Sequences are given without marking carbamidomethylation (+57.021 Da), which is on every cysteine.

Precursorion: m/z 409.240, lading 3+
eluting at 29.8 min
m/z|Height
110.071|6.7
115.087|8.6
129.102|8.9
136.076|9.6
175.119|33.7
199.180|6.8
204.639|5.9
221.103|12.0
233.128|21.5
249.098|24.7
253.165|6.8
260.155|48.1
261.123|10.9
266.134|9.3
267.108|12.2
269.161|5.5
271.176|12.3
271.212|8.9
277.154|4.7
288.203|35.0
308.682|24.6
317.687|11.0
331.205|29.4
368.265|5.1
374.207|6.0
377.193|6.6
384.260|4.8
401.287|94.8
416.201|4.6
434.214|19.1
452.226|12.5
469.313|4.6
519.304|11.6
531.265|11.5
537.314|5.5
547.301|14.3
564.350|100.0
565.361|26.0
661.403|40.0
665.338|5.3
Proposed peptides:
1. EHKGLPYLIR | 99%
Modifications: none; Monoisotopic mass: 1224.6979 Da; Intensity explained: 68%; Neutral mass: 1224.698 Da; Residues the ladder does not order: E1-H2, K3-G4
Fragment annotation: 110.071 imm H; 136.076 imm Y; 175.119 y1; 233.128 int(PY-CO); 249.098 b2-H2O; 261.123 int(PY); 267.108 b2; 271.176 y2-NH3; 277.154 int(YL); 288.203 y2; 331.205 y5++; 374.207 int(LPY); 377.193 b3-H2O; 384.260 y3-NH3; 401.287 y3; 434.214 b4-H2O; 452.226 b4; 547.301 b5-H2O; 564.350 y4; 661.403 y5

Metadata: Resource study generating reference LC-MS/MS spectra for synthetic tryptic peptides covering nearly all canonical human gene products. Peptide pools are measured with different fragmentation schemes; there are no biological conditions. Recorded for this sample: run type: standard. Tandem mass spectra were obtained by HCD. These are synthetic peptides, not a digest.